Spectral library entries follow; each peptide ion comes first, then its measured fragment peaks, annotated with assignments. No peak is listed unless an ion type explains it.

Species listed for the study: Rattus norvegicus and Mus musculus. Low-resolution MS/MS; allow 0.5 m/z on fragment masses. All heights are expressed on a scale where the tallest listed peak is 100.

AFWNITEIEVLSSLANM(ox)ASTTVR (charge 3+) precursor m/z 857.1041
159.0,100% <imm W>;
375.2,30% <y3>;
405.2,34% <b3>;
476.2,60% <y4>;
563.3,47% <y5>;
615.2,31% <b5-NH3>;
632.2,68% <b5>;
634.3,86% <y6>;
781.3,55% <y7>;
844.4,24% <b7-H2O>;
845.3,28% <b7-NH3 or y16-H2O 2+>;
895.4,88% <y8>;
896.3,26% <y8 M+1>;
949.3,27% <y9-NH3>;
966.3,90% <y9>;
967.4,63% <y9 M+1>;
975.3,27% <b8>;
1087.5,39% <b9-NH3>;
1104.6,41% <b9>;
1166.6,33% <y11>
Reliability: 0.99